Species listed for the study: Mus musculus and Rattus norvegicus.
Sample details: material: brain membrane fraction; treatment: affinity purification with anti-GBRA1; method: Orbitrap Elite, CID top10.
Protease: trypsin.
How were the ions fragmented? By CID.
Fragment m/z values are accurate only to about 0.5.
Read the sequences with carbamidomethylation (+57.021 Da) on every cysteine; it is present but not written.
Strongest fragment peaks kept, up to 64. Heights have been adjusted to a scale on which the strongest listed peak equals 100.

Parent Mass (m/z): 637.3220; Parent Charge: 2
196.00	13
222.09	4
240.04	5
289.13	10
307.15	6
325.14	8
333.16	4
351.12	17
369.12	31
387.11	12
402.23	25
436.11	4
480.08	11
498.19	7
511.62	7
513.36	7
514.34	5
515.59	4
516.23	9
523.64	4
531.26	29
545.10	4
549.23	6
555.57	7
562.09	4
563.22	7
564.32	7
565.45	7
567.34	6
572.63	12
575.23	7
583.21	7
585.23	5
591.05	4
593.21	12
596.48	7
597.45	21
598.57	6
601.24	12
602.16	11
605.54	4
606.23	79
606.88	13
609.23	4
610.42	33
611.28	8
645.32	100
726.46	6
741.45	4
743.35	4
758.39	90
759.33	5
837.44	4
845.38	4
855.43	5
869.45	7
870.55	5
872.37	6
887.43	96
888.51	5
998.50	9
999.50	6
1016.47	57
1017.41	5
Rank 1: [Formyl]-TKEEINELNR
Match confidence: favoured, 70%
Not ruled out: T[Formyl]KEEINELNR [outside chance, 10%]; TK[Formyl]EEINELNR [outside chance, 5%]
Protein match: Keratin, type II cuticular Hb5 (Krt85, Q9Z2T6)
Position in protein: 335-344
Marked peaks for the leading candidate:
196.00	13 unassigned
222.09	4 unassigned
240.04	5 b2-H2O+
289.13	10 y2+
307.15	6 unassigned
325.14	8 unassigned
333.16	4 unassigned
351.12	17 unassigned
369.12	31 b3-H2O+
387.11	12 b3+
402.23	25 y3+
436.11	4 unassigned
480.08	11 unassigned
498.19	7 b4-H2O+
511.62	7 unassigned
513.36	7 unassigned
514.34	5 unassigned
515.59	4 unassigned
516.23	9 b4+
523.64	4 unassigned
531.26	29 y4+
545.10	4 unassigned
549.23	6 unassigned
555.57	7 unassigned
562.09	4 unassigned
563.22	7 unassigned
564.32	7 unassigned
565.45	7 unassigned
567.34	6 unassigned
572.63	12 y9++
575.23	7 unassigned
583.21	7 unassigned
585.23	5 unassigned
591.05	4 unassigned
593.21	12 unassigned
596.48	7 unassigned
597.45	21 unassigned
598.57	6 unassigned
601.24	12 unassigned
602.16	11 unassigned
605.54	4 unassigned
606.23	79 unassigned
606.88	13 unassigned
609.23	4 unassigned
610.42	33 unassigned
611.28	8 unassigned
645.32	100 y5+
726.46	6 unassigned
741.45	4 y6-NH3+
743.35	4 b6+
758.39	90 y6+
759.33	5 y6+ isotope
837.44	4 unassigned
845.38	4 unassigned
855.43	5 b7-NH3+
869.45	7 y7-H2O+
870.55	5 unassigned
872.37	6 b7+
887.43	96 y7+
888.51	5 y7+ isotope
998.50	9 y8-H2O+
999.50	6 unassigned
1016.47	57 y8+
1017.41	5 y8+ isotope